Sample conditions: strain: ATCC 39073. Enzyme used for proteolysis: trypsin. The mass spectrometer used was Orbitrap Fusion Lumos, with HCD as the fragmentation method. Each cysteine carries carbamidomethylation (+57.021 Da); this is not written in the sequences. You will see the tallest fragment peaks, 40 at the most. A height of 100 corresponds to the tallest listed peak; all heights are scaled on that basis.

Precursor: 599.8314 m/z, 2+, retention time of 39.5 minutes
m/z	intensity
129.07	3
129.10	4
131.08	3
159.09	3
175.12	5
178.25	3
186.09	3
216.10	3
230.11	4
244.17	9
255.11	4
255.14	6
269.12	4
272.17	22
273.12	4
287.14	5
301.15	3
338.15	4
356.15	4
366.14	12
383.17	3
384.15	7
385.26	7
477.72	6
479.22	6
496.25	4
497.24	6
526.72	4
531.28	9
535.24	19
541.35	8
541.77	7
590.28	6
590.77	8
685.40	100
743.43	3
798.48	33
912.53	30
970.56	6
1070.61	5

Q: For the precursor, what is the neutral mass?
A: It is 1197.648 Da, since (m/z − 1.00728) × 2 gives that value.

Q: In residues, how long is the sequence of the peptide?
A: The peptide is 13 residues long.

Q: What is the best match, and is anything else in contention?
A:
1. GAGTNLSGGVIPR [99%]

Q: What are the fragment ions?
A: 175.12 (y1); 272.17 (y2); 385.26 (y3); 541.35 (y5); 685.40 (y7); 798.48 (y8); 912.53 (y9); 129.07 (b2); 186.09 (b3); 287.14 (b4); 255.14 (y2-NH3); 269.12 (b4-H2O); 383.17 (b5-H2O); 384.15 (b5-NH3); 496.25 (b6-H2O); 497.24 (b6-NH3); 216.10 (int(TN)); 230.11 (int(AGT)); 255.11 (int(GTN-H2O)); 273.12 (int(GTN)); 301.15 (int(SGGV))

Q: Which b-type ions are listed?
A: b2, b3 and b4.

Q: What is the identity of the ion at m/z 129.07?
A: Assignment for m/z 129.07: b2, i.e. the first 2 residues (GA), charge 1+.

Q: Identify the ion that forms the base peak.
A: For m/z 685.40, the assignment is y7: the last 7 residues (SGGVIPR), charge 1+.